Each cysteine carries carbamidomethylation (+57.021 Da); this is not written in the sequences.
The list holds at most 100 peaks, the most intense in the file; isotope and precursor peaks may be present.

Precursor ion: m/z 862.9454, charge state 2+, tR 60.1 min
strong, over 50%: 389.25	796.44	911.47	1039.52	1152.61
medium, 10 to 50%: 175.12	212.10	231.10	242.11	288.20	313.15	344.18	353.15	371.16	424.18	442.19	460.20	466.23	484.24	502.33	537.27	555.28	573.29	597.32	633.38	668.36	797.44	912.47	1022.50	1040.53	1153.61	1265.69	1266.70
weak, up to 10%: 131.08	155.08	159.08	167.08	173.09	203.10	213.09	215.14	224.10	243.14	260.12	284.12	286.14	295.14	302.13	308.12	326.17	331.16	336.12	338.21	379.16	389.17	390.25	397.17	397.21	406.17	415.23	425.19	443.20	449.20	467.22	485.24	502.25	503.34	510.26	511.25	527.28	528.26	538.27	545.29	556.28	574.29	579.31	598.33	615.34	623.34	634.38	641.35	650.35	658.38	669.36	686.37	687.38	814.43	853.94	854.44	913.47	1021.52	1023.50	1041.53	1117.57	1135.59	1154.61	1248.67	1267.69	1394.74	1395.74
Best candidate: ASATELLQDYMLTLR
Posterior probability: 0.99
Elemental formula: C75H125N19O25S
Error: -3.0 ppm
Backbone bonds with an ion: 12 of 14
From protein: Cerebral cavernous malformations 2 protein (CCM2, Q9BSQ5)
Species: Homo sapiens
Measured neutral mass: 1723.876 Da
Labelled peaks:
a2 131.08
internal AT-H2O 155.08
b2 159.08
internal AT 173.09
y1 175.12
internal TE-CO 203.10
b3-H2O 212.10
internal TE-H2O 213.09
internal LT 215.14
internal TE 231.10
internal SAT-H2O 242.11
internal EL 243.14
internal SAT 260.12
internal ATE-H2O 284.12
y2 288.20
internal ATE 302.13
b4-H2O 313.15
internal TEL-H2O 326.17
b4 331.16
internal TEL 344.18
internal SATE 389.17
y3 389.25
y3 isotope 390.25
b5-H2O 442.19
b5-H2O isotope 443.20
b5 460.20
y4 502.33
y4 isotope 503.34
a6 545.29
b6-H2O 555.28
b6-H2O isotope 556.28
b6 573.29
b6 isotope 574.29
y5 633.38
y5 isotope 634.38
a7 658.38
b7-H2O 668.36
b7-H2O isotope 669.36
b7 686.37
b7 isotope 687.38
y6 796.44
y6 isotope 797.44
b8 814.43
parent-H2O^2+ 853.94
parent-H2O^2+ isotope 854.44
y7 911.47
y7 isotope 912.47
y7 2nd isotope 913.47
y8-H2O 1021.52
y8-NH3 1022.50
y8-NH3 isotope 1023.50
y8 1039.52
y8 isotope 1040.53
y8 2nd isotope 1041.53
y9-NH3 1135.59
y9 1152.61
y9 isotope 1153.61
y9 2nd isotope 1154.61
y10-NH3 1248.67
y10 1265.69
y10 isotope 1266.70
y10 2nd isotope 1267.69
y11 1394.74
y11 isotope 1395.74

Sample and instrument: Sample: Homo sapiens. Dissociation method: HCD.